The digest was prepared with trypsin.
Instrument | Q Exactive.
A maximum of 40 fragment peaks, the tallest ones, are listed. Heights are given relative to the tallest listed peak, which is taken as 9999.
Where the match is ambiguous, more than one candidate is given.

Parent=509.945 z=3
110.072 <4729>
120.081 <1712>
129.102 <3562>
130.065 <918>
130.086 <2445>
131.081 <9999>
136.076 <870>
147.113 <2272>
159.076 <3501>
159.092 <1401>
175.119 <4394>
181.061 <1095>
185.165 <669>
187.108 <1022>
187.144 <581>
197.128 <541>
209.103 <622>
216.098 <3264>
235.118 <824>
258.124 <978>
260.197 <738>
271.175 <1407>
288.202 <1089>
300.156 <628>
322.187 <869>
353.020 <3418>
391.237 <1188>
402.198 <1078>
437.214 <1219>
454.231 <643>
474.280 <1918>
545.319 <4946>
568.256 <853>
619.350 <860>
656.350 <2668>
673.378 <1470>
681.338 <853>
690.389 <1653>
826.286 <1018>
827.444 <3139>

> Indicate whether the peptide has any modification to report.
None to report.

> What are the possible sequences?
1) SASQITLHAIDMLK (confidence 99%)

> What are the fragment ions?
110.07 (H immonium); 129.10 (y1-H2O); 130.09 (y1-NH3); 131.08 (a2); 147.11 (y1); 159.08 (b2); 260.20 (y2); 300.16 (internal-AID); 322.19 (internal-LHA); 391.24 (y3); 437.21 (internal-HAID); 619.35 (y5); 690.39 (y6); 827.44 (y7)

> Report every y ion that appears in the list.
y1, y2, y3, y5, y6 and y7.

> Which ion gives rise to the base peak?
What appears at m/z 131.081 is a2, namely the first 2 residues (SA), charge 1+, minus CO.